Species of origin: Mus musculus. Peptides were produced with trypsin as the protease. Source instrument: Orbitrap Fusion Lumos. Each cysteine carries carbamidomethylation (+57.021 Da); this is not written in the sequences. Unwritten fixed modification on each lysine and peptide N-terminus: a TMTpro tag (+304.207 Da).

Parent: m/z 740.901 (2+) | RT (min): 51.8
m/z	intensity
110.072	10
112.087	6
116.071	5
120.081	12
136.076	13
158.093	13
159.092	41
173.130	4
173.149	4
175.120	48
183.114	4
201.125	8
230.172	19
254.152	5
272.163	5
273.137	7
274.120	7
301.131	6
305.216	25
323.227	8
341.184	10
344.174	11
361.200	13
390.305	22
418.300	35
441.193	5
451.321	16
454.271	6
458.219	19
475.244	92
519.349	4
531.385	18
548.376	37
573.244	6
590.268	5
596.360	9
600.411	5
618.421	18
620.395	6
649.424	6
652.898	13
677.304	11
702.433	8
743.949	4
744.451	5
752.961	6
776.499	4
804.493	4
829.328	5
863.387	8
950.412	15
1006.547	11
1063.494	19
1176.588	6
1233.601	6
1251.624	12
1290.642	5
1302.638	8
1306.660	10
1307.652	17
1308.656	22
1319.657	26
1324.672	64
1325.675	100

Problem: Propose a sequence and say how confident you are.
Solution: LLSWSDNWR [very high, 99%]

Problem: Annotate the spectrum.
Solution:
* 175.120 = y1 +R
* 361.200 = y2 +W
* 475.244 = y3 +N
* 590.268 = y4 +D
* 677.304 = y5 +S
* 863.387 = y6 +W
* 950.412 = y7 +S
* 1063.494 = y8 +L
* 418.300 = b1 +L
* 531.385 = b2 +L
* 618.421 = b3 +S
* 804.493 = b4 +W
* 1006.547 = b6 +SD
* 1306.660 = b8 +NW
* 158.093 = y1-NH3
* 344.174 = y2-NH3
* 458.219 = y3-NH3
* 573.244 = y4-NH3
* 600.411 = b3-H2O
* 390.305 = a1
* 776.499 = a4
* 173.130 = int. LS-CO
* 183.114 = int. LS-H2O
* 201.125 = int. LS
* 273.137 = int. NW-CO
* 274.120 = int. SW
* 301.131 = int. NW
* 112.087 = imm. R-NH3
* 159.092 = imm. W
* 305.216 = whole tag

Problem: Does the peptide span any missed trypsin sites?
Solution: Missed sites: 0.

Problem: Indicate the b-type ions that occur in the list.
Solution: b1, b2, b3, b4, b6 and b8.

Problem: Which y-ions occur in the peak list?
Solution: y1, y2, y3, y4, y5, y6, y7 and y8.